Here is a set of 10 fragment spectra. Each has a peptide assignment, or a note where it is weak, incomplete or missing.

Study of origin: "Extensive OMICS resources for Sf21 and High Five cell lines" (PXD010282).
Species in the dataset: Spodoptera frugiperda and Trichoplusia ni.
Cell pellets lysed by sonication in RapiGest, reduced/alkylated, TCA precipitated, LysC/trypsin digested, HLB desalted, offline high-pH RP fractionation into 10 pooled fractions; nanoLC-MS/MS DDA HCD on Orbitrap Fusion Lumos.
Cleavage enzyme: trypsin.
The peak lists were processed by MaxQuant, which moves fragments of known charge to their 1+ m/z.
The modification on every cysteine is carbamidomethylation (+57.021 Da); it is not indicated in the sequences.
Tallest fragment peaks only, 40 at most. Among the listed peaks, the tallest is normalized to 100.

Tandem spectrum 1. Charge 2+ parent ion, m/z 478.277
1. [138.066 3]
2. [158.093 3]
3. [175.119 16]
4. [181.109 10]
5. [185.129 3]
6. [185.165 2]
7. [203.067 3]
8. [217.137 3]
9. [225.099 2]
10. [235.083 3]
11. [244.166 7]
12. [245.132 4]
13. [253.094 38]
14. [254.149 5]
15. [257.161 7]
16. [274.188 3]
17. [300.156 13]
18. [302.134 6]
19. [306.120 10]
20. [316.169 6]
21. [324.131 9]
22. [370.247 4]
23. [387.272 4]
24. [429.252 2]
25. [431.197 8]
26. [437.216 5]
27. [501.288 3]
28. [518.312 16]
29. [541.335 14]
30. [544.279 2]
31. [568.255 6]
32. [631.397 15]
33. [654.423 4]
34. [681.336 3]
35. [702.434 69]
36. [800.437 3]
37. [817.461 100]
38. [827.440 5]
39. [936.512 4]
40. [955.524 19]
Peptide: no reliable match
Precursor neutral mass: 954.539 Da

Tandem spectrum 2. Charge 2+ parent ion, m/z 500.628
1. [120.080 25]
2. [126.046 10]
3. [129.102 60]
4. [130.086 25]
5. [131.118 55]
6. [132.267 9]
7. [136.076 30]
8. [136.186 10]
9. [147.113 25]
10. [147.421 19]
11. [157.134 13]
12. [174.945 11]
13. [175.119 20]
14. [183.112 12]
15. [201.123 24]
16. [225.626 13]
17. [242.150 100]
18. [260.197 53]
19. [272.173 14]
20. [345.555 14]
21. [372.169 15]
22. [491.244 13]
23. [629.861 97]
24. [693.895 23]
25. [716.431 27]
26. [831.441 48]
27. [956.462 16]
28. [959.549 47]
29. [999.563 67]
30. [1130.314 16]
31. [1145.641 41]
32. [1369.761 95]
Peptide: not identified
Precursor neutral mass: 999.241 Da

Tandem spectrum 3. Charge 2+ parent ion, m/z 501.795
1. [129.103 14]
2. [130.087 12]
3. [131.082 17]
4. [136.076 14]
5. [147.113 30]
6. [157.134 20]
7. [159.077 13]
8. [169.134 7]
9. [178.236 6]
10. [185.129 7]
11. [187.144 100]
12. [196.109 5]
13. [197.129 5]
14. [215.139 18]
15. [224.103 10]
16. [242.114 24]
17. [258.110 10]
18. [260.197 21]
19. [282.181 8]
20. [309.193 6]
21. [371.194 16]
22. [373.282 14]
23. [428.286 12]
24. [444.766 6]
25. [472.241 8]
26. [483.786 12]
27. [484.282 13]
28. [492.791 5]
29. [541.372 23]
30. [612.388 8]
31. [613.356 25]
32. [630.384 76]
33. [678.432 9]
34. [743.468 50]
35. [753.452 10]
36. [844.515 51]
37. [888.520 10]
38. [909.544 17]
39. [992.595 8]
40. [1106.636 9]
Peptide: GTTIQEILK [fairly high, 95%]
Share of listed intensity explained: 70%
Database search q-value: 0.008
Precursor neutral mass: 1001.575 Da
Fragment matches: 147.113 [y1 +K], 260.197 [y2 +L], 373.282 [y3 +I], 630.384 [y5 +QE], 743.468 [y6 +I], 844.515 [y7 +T], 159.077 [b2 +GT], 129.103 [y1-H2O], 130.087 [y1-NH3], 613.356 [y5-NH3], 242.114 [b3-H2O], 131.082 [a2], 492.791 [precursor-H2O++], 187.144 [internal TI-CO], 197.129 [internal TI-H2O], 215.139 [internal TI], 258.110 [internal QE], 371.194 [internal IQE], 472.241 [internal TIQE]

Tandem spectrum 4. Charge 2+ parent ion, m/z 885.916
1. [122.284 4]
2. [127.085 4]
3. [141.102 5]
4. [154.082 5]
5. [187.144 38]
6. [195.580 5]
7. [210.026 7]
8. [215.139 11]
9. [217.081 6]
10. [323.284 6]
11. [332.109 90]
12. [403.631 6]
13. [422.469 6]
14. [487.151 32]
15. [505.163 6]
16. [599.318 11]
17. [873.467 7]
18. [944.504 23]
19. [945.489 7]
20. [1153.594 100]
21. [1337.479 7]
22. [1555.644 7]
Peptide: (ac)-MTDDIPETGAVFTFGK [low, 60%]
Precursor neutral mass: 1769.817 Da
Fragment matches: 599.318 [y5], 1153.594 [y11], 505.163 [b4], 487.151 [b4-H2O], 332.109 [internal TDD]

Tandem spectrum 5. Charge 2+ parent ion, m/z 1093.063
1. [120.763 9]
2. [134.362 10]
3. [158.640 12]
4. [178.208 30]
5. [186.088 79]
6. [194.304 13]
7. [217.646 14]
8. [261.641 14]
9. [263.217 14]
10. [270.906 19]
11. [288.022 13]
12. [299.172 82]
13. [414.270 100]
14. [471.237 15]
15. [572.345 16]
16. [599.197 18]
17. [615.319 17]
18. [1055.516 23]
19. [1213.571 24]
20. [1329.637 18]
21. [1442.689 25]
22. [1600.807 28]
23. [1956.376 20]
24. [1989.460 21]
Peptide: unknown
Precursor neutral mass: 2184.111 Da

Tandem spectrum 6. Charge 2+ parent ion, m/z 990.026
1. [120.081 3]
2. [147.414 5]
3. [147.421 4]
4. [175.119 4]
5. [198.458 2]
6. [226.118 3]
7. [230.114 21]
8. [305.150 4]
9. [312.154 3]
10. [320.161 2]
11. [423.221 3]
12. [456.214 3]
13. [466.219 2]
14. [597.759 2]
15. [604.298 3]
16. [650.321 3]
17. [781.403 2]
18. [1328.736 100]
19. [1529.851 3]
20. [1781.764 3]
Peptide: unassigned
Precursor neutral mass: 1978.037 Da

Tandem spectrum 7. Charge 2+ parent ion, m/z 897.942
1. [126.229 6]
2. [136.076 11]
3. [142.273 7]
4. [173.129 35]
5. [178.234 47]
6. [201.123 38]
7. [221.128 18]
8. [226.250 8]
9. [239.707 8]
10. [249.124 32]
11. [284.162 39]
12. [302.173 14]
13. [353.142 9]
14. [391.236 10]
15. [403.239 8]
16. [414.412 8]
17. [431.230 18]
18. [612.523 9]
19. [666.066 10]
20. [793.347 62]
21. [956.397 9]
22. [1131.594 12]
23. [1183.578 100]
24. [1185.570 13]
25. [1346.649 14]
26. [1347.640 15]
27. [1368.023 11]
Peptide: TVTFYPIDSNHEPFK [fairly high, 85%]
Share of listed intensity explained: 58%
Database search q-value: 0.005
Organism: Trichoplusia ni
Precursor neutral mass: 1793.869 Da
Fragment matches: 391.236 [y3 +PFK], 1183.578 [y10], 1346.649 [y11 +Y], 201.123 [b2 +TV], 302.173 [b3 +T], 284.162 [b3-H2O], 431.230 [b4-H2O], 173.129 [a2], 221.128 [internal TF-CO], 249.124 [internal TF], 136.076 [imm(Y)]

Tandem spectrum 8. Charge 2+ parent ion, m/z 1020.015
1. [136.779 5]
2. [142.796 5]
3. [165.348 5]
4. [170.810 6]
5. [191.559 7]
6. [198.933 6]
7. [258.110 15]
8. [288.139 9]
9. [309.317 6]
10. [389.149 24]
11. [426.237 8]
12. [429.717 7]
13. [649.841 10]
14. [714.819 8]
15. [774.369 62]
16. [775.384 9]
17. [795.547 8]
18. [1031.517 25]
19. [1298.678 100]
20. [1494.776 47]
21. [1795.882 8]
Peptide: not identified
Precursor neutral mass: 2038.015 Da

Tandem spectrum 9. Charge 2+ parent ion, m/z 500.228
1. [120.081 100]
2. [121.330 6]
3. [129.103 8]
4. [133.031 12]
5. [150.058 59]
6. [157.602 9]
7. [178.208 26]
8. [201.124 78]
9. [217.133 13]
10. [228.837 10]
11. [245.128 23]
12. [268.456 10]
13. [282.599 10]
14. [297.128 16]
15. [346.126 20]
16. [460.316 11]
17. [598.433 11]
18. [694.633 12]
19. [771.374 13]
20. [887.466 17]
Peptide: ETDLPFFM [low, 50%]
Precursor neutral mass: 998.441 Da
Fragment matches: 150.058 [y1 +M], 297.128 [y2 +F], 346.126 [b3 +ETD], 217.133 [internal PF-CO], 245.128 [internal PF], 120.081 [imm(F)]

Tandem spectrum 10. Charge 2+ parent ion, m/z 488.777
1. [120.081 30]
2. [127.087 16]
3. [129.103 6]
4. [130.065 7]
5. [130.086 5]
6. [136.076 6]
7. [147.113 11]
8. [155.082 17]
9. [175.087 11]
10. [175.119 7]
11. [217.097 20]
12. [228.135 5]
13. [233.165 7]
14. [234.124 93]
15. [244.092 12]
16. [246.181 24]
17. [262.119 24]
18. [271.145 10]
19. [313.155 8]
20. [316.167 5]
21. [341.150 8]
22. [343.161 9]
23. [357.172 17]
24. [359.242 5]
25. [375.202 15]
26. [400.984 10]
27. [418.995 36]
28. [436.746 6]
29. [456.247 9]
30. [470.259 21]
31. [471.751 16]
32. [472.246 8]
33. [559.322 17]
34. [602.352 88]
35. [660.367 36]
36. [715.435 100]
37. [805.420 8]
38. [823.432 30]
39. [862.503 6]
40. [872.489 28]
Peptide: NFLLNEVK [medium, 80%]
Precursor neutral mass: 975.539 Da
Fragment matches: 147.113 [y1 +K], 246.181 [y2 +V], 602.352 [y5 +LNE], 715.435 [y6 +L], 862.503 [y7 +F], 262.119 [b2 +NF], 375.202 [b3 +L], 129.103 [y1-H2O], 130.086 [y1-NH3], 234.124 [a2], 228.135 [internal LN], 244.092 [internal NE], 343.161 [internal NEV], 456.247 [internal LNEV], 470.259 [internal LLNE], 120.081 [imm(F)]